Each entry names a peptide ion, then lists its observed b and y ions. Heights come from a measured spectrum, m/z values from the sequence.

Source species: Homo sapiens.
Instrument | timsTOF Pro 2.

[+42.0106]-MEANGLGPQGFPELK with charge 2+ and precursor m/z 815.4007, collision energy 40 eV
260.197 | 30 [y2]
303.101 | 43 [b2]
374.138 | 45 [b3]
389.239 | 12 [y3]
486.292 | 75 [y4]
488.181 | 24 [b4]
545.202 | 100 [b5]
633.361 | 33 [y5]
658.286 | 26 [b6]
690.382 | 14 [y6]
715.308 | 49 [b7]
818.441 | 10 [y7]
915.493 | 22 [y8]
972.515 | 55 [y9]
997.441 | 18 [b10]
1085.599 | 17 [y10]
1142.620 | 20 [y11]
1256.663 | 13 [y12]

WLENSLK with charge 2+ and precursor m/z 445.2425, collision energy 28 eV
260.197 | 47 [y2]
300.171 | 44 [b2]
347.229 | 46 [y3]
429.213 | 44 [b3]
461.272 | 46 [y4]
590.314 | 82 [y5]
630.288 | 22 [b5]
703.398 | 100 [y6]
743.372 | 18 [b6]

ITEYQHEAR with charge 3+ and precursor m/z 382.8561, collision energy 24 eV
246.156 | 13 [y2]
375.199 | 68 [y3]
402.193 | 71 [y6^2+]
466.715 | 38 [y7^2+]
486.725 | 53 [b8^2+]
512.258 | 100 [y4]
517.239 | 53 [y8^2+]
640.316 | 51 [y5]
803.379 | 53 [y6]

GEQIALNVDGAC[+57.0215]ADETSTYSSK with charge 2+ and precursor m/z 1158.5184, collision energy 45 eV
315.130 | 85 [b3]
321.177 | 84 [y3]
428.214 | 66 [b4]
484.240 | 59 [y4]
499.251 | 87 [b5]
585.288 | 34 [y5]
612.335 | 100 [b6]
672.320 | 44 [y6]
726.378 | 44 [b7]
773.368 | 16 [y7]
825.446 | 36 [b8]
902.410 | 39 [y8]
940.473 | 21 [b9]
1017.437 | 36 [y9]
1068.532 | 21 [b11]
1088.474 | 16 [y10]
1228.563 | 74 [b12]
1248.505 | 38 [y11]
1376.563 | 16 [y13]
1491.590 | 18 [y14]
1590.659 | 16 [y15]

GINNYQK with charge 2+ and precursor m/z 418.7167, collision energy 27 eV
275.171 | 36 [y2]
285.156 | 37 [b3]
438.235 | 27 [y3]
552.278 | 14 [y4]
666.321 | 100 [y5]

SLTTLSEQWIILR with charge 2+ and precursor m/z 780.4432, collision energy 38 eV
288.203 | 29 [y2]
302.171 | 27 [b3]
401.287 | 67 [y3]
403.219 | 84 [b4]
514.371 | 42 [y4]
516.303 | 40 [b5]
603.335 | 22 [b6]
700.450 | 72 [y5]
732.377 | 19 [b7]
828.509 | 50 [y6]
860.436 | 7 [b8]
957.552 | 28 [y7]
1044.584 | 100 [y8]
1046.515 | 8 [b9]
1157.668 | 32 [y9]
1159.599 | 7 [b10]
1258.715 | 20 [y10]
1359.763 | 6 [y11]

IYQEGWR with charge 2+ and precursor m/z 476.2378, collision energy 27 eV
277.155 | 11 [b2]
361.198 | 7 [y2]
405.213 | 5 [b3]
418.220 | 16 [y3]
547.262 | 31 [y4]
591.277 | 4 [b5]
675.321 | 100 [y5]
838.384 | 35 [y6]

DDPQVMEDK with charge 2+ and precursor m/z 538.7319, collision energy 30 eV
231.061 | 23 [b2]
262.140 | 91 [y2]
391.182 | 31 [y3]
456.173 | 45 [b4]
522.223 | 80 [y4]
555.241 | 17 [b5]
621.291 | 100 [y5]
749.350 | 38 [y6]
846.403 | 67 [y7]